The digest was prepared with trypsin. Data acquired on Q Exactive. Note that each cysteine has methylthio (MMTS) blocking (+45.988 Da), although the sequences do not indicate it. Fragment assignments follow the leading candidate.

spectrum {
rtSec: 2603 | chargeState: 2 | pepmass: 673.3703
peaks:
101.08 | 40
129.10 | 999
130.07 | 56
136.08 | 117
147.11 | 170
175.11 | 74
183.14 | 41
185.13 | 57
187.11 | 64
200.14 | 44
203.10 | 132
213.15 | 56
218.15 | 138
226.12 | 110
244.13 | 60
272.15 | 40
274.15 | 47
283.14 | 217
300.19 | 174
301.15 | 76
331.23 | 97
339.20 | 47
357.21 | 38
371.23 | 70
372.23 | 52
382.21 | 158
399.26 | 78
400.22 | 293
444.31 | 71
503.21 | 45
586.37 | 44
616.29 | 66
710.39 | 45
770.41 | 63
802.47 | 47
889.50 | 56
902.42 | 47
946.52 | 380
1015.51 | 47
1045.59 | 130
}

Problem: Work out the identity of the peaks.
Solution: 218.15 (y2 +AK), 331.23 (y3 +L), 802.47 (y8), 889.50 (y9 +S), 946.52 (y10 +G), 1045.59 (y11 +V), 301.15 (b3 +GDK), 400.22 (b4 +V), 902.42 (b10), 1015.51 (b11 +L), 129.10 (y1-H2O), 283.14 (b3-H2O), 382.21 (b4-H2O), 372.23 (a4)

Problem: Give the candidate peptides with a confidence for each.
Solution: GDKVGSSEAALLAK
Confidence: confident, 99%